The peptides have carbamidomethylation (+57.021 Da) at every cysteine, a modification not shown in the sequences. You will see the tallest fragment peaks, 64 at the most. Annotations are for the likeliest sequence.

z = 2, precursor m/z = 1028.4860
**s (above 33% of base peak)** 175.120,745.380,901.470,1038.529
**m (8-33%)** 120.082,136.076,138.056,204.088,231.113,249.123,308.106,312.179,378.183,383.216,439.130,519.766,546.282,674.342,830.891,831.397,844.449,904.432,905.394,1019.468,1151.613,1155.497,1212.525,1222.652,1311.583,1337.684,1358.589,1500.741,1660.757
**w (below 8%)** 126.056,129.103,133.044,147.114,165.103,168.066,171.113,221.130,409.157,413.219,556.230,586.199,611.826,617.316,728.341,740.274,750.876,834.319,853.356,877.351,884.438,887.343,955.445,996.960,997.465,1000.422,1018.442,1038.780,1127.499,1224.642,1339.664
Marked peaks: 175.120: y1 | 312.179: y2 | 383.216: y3 | 546.282: y4 | 617.316: y5 | 674.342: y6 | 745.380: y7 | 844.449: y8 | 901.470: y9 | 1038.529: y10 | 519.766: y10++ | 1151.613: y11 | 1222.652: y12 | 611.826: y12++ | 1337.684: y13 | 1500.741: y14 | 750.876: y14++ | 1660.757: y15 | 830.891: y15++ | 904.432: y16++ | 249.123: b2 | 556.230: b4 | 834.319: b6 | 1018.442: b8 | 1155.497: b9 | 1212.525: b10 | 1311.583: b11 | 884.438: y9-NH3 | 231.113: b2-H2O | 378.183: b3-H2O | 887.343: b7-H2O | 1000.422: b8-H2O | 221.130: a2 | 1127.499: a9 | 1019.468: p-H2O++ | 171.113: internal-VA | 308.106: internal-FC | 409.157: internal-TFC | 439.130: internal-CYD | 586.199: internal-FCYD | 120.082: imm F | 133.044: imm C(cam) | 136.076: imm Y | 831.397: y15++ 13C
Best candidate: FTFCYDALHGVAGAYAHR
Confidence: 99%
Chemical formula: C94H130N26O25S | Precursor error: +7.5 ppm | Matched intensity: 86% | Backbone bonds with an ion: 16 of 17 | Observed mass: 2054.957 Da | Stretches of unproven order: F1-T2

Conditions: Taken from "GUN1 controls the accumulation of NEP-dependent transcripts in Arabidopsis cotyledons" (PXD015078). Sample: Arabidopsis thaliana. Experimental condition: strain: Col-0; genotype: wild type; material: seedlings (cotyledons); treatment: lincomycin; time: 6 days after sowing; extract: soluble protein fraction. The peptides result from digestion with trypsin. The experiment used Q Exactive as its mass spectrometer.